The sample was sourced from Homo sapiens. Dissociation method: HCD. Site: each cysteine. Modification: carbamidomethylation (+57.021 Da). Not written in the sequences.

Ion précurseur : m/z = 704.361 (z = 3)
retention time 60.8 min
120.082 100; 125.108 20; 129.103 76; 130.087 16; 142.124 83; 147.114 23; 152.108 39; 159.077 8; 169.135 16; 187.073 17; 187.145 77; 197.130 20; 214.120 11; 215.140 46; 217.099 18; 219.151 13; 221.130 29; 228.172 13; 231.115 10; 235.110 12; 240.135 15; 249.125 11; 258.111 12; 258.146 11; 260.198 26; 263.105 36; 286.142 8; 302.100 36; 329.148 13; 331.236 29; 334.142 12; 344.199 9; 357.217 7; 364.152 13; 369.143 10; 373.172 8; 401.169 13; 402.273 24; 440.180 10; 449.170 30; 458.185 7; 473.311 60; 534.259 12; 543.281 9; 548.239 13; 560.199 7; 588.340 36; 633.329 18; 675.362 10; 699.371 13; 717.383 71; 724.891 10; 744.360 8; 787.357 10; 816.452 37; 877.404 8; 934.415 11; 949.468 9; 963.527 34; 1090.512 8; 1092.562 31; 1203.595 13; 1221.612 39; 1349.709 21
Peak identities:
y1 147.114
y2 260.198
y3 331.236
y4 402.273
y5 473.311
y6 588.340
y7 717.383
y8 816.452
y9 963.527
y10 1092.562
y11 1221.612
y12 1349.709
y12++ 675.362
y13++ 724.891
b2 215.140
y1-H2O 129.103
y1-NH3 130.087
y7-H2O 699.371
y11-H2O 1203.595
b2-H2O 197.130
b3-H2O 344.199
b7-H2O 744.360
a2 187.145
int DA-CO 159.077
int DA 187.073
int AAA 214.120
int TF-CO 221.130
int VK 228.172
int TF-H2O 231.115
int FD-CO 235.110
int KE-H2O 240.135
int TF 249.125
int DAA 258.111
int KE 258.146
int FD 263.105
int ADV 286.142
int DAD 302.100
int DAAA 329.148
int FDA 334.142
int VKE 357.217
int TFD 364.152
int DADV 401.169
int FDAD 449.170
int KEEF 534.259
immonium F 120.082
Assignment: LTFDADVKEEFVEDAAALK
Chance of being right: 0.99
Modifications: none
Calculated monoisotopic mass: 2110.0470 Da
Matched intensity: 78%
Cleavages seen: 14 of 18
Protein match: Protein unc-45 homolog A (UNC45A, Q9H3U1)
Protein positions: 554-572
Order not shown by the fragments: L1-T2, F3-D6